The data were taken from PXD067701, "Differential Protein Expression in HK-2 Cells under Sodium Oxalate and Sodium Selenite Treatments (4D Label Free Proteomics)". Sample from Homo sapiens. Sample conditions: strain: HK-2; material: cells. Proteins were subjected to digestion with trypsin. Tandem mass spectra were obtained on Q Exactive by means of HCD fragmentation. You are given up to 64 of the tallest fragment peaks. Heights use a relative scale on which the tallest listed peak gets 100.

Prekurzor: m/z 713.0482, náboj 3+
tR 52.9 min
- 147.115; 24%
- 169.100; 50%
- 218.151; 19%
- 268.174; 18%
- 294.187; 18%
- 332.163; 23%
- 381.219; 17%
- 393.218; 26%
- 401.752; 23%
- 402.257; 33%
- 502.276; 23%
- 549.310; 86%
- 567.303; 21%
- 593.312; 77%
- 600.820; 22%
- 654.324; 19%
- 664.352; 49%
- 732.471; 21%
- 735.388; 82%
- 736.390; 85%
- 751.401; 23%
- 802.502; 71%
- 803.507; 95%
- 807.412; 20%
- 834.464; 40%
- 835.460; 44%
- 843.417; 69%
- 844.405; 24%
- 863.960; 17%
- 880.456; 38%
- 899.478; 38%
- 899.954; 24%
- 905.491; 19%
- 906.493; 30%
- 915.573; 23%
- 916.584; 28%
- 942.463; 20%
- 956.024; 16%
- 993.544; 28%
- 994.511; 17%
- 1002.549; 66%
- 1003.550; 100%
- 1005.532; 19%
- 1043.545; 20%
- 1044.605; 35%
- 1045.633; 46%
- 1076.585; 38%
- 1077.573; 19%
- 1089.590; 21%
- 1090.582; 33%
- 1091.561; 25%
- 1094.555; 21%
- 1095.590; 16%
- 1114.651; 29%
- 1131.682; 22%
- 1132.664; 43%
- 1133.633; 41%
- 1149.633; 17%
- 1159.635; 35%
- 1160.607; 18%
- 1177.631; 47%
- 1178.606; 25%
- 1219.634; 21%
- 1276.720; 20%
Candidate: EPIAIRPTSETVMYPAYAK
Est. probability: 99%
Mods: none
Molecular formula: C97H153N23O29S
Calculated mass: 2136.0925 Da
Precursor error: +14.1 ppm
Matched intensity: 24%
Protein match: Bifunctional glutamate/proline--tRNA ligase (EPRS1, P07814)
Residues: 1114-1132
Protein's organism: Homo sapiens
Observed mass: 2136.123 Da
Termini: one end was not made by the enzyme
Residues the ladder does not order: E1-P2, R6-E10, T11-V12, M13-Y14, P15-A16
Fragment ions: y5 = 549.310, y7 = 843.417, b11-18 = 1177.631, y16^2 = 899.478, b10-18 = 1076.585, b4-18 = 393.218, b11-17 = 1178.606, y1 = 147.115, YPA internal = 332.163, b12-18 = 1276.720, y9 = 1043.545, y14^2 = 807.412, b10-17 = 1077.573, y2 = 218.151, y15^2 = 863.960, y3 = 381.219, y17^2 = 956.024